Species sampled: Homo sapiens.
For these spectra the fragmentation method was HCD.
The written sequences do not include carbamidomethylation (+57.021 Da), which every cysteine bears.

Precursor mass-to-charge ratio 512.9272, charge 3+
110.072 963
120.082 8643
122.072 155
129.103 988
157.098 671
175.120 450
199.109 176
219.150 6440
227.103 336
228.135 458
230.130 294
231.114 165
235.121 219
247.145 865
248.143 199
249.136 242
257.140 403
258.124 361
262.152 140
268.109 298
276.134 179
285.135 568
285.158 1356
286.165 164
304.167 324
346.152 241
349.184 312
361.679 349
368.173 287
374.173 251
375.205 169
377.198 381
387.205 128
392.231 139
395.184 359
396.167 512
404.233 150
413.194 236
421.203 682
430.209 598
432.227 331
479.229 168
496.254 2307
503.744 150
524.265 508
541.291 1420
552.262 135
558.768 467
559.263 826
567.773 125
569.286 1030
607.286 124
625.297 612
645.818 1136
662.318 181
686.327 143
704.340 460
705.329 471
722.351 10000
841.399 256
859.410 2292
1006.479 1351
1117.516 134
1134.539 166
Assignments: [(110.07, "H immonium"), (120.08, "F immonium"), (129.10, "internal VG-CO"), (157.10, "internal VG"), (175.12, "y1"), (199.11, "internal PE-CO"), (219.15, "a2"), (227.10, "internal PE"), (228.14, "internal VQ"), (235.12, "internal HP"), (247.15, "b2"), (257.14, "internal FH-CO"), (262.15, "y2"), (276.13, "internal QF"), (285.14, "internal FH"), (285.16, "internal GVQ"), (304.17, "b3"), (349.18, "y3"), (361.68, "y6++"), (374.17, "internal PEF"), (375.21, "internal VQF"), (413.19, "internal QFH"), (421.20, "y7-H2O++"), (430.21, "y7++"), (432.23, "internal GVQF"), (479.23, "y4-NH3"), (496.25, "y4"), (503.74, "y8++"), (558.77, "y9-H2O++"), (559.26, "y9-NH3++"), (567.77, "y9++"), (607.29, "y5-H2O"), (625.30, "y5"), (645.82, "y11++"), (704.34, "y6-H2O"), (705.33, "y6-NH3"), (722.35, "y6"), (841.40, "y7-H2O"), (859.41, "y7"), (1006.48, "y8"), (1117.52, "y9-NH3"), (1134.54, "y9")]
Best hit: FVGVQFHPEFSSR (prob. 0.99)
Chemical formula: C72H101N19O19; Mass error: +5.0 ppm; Explained intensity: 86%; Measured neutral mass: 1535.760 Da